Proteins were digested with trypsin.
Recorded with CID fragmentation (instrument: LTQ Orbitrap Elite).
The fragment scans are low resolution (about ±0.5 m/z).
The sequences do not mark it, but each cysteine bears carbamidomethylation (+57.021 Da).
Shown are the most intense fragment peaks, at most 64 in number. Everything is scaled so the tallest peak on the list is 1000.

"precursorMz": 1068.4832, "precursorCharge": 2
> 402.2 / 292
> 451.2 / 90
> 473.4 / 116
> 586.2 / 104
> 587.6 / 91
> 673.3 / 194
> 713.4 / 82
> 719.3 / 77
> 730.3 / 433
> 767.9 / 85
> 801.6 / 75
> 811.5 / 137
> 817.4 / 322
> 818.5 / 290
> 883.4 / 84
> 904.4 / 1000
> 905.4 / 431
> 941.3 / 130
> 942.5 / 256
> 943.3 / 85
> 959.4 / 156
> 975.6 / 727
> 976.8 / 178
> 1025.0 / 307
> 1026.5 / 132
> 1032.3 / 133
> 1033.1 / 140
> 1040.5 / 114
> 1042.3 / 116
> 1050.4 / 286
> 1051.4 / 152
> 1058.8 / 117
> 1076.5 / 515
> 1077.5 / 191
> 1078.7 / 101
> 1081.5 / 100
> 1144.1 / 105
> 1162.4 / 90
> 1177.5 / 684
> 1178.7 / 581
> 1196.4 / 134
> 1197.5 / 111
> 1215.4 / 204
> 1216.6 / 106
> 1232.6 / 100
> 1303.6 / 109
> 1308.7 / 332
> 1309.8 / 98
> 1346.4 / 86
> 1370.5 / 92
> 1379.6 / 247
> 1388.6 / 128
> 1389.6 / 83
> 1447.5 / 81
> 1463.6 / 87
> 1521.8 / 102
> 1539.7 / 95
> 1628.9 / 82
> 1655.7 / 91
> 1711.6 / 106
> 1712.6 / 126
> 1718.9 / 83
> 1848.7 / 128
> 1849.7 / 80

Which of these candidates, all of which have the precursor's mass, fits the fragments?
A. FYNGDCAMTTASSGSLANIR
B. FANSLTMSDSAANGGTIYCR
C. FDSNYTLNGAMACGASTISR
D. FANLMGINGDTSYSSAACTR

A, i.e. FYNGDCAMTTASSGSLANIR.

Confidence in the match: 0.99
Labelled peaks: 402.2 y3, 473.4 y4, 586.2 y5, 673.3 y6, 713.4 y7-NH3, 730.3 y7, 817.4 y8, 904.4 y9, 905.4 y9+i, 941.3 b8-H2O, 959.4 b8, 975.6 y10, 976.8 y10+i, 1032.3 a9, 1042.3 b9-H2O, 1076.5 y11, 1077.5 y11+i, 1177.5 y12, 1178.7 y12+i, 1215.4 b11-NH3, 1308.7 y13, 1309.8 y13+i, 1379.6 y14, 1463.6 b14, 1539.7 y15, 1711.6 y17, 1712.6 y17+i, 1848.7 b18, 1849.7 b18+i